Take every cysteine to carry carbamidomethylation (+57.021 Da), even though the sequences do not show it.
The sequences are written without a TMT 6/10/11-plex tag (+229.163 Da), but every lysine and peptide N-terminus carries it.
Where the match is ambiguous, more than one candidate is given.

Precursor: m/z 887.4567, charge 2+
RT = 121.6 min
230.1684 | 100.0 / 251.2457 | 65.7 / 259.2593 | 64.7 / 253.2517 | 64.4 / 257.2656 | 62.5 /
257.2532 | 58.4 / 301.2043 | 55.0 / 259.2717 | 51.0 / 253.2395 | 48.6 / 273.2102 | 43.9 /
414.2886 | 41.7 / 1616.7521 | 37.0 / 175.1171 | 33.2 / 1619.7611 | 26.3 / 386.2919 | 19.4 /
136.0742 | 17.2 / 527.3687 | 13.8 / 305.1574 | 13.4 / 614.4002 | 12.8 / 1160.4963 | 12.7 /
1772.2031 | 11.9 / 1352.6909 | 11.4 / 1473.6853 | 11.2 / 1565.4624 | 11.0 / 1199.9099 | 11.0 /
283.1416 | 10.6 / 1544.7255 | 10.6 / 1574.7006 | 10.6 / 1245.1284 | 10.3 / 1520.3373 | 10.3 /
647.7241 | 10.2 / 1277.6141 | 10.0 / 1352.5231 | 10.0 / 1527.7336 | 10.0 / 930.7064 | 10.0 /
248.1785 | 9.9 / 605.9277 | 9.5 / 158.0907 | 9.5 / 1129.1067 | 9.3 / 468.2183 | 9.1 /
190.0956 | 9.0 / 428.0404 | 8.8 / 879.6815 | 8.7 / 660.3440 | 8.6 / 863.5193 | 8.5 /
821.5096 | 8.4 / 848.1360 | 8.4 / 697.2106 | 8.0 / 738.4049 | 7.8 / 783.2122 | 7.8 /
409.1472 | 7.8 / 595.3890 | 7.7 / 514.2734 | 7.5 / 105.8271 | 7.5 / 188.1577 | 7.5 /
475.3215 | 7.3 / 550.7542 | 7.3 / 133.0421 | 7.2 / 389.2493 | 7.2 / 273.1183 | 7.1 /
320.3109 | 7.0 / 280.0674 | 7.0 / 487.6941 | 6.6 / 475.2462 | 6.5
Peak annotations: 133.0421 -> immonium C(cam); 136.0742 -> immonium Y; 158.0907 -> y1-NH3; 175.1171 -> y1; 230.1684 -> tag ion; 273.1183 -> SGQ internal; 273.2102 -> a1; 301.2043 -> b1; 305.1574 -> y2-NH3; 386.2919 -> a2; 414.2886 -> b2; 468.2183 -> y3-NH3; 527.3687 -> b3; 614.4002 -> b4; 1160.4963 -> y10; 1473.6853 -> y13
Top candidate: ALLSCSGQGSVYFR
Reliability: 0.90
Elemental formula: C75[13C]4H125N20[15N]O23S
Matched intensity: 33%
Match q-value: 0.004
Species: Mytilus galloprovincialis
Neutral mass: 1772.899 Da

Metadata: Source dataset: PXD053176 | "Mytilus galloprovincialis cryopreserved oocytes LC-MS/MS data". The sample derives from Mytilus galloprovincialis. Conditions of this sample: material: oocytes; multiplexed conditions: seawater control, DMSO 1.5 M, ethylene glycol 1.5 M, each cryoprotectant with flash freezing or monitored slow freezing; fraction: 7. The peptides come from proteins digested with trypsin. The measurements were made on LTQ Orbitrap Elite.